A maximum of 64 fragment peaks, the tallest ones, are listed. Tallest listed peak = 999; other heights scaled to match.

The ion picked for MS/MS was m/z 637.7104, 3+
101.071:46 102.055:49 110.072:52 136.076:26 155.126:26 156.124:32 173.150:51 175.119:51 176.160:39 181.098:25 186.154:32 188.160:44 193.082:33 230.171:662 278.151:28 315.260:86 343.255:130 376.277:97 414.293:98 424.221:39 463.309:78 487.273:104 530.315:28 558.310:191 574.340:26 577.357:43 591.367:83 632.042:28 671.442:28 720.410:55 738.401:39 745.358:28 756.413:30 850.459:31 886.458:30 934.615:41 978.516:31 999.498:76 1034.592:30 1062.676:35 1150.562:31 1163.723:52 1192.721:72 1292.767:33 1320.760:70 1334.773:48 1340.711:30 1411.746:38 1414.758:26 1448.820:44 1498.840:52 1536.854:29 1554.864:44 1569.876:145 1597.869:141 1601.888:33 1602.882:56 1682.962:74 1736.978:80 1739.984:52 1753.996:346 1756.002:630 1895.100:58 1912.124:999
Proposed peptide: [+229.1629]-LAYK[+229.1629]QEEQSK[+229.1629]
Estimated probability: 99%
Modifications: a TMT 6/10/11-plex tag on the N-terminus, a TMT 6/10/11-plex tag on K4 and a TMT 6/10/11-plex tag on K10 | Formula: C77[13C]12H146N17[15N]3O25 | Calculated monoisotopic mass: 1910.1082 Da | Matched intensity: 30% | Observed mass: 1910.109 Da | Stretches of unproven order: none
Peaks accounted for: 101.07 is imm(Q) | 102.06 is imm(E) | 136.08 is imm(Y) | 230.17 is cleaved tag | 315.26 is a1+ | 343.26 is b1+ | 376.28 is y1+ | 414.29 is b2+ | 463.31 is y2+ | 574.34 is y3-NH3+ | 577.36 is b3+ | 591.37 is y3+ | 632.04 is precursor-NH3+++ | 720.41 is y4+ | 934.62 is b4+ | 1062.68 is b5+ | 1292.77 is a7+ | 1320.76 is b7+ | 1334.77 is y7+ | 1448.82 is b8+

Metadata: Sampled organism(s): Homo sapiens. Sample details: strain: iPSC line with NKX2-1 GFP and SFTPC tdTomato reporters; material: iPSC-derived alveolar epithelial type 2 cells; genotype: doxycycline-inducible KRAS G12D in AAVS1; extract: whole proteome; tmt mix: doxycycline vs vehicle. Digested with trypsin. Run on Q Exactive HF-X. Fragment m/z values are singly charged equivalents where a charge could be assigned, and as recorded otherwise.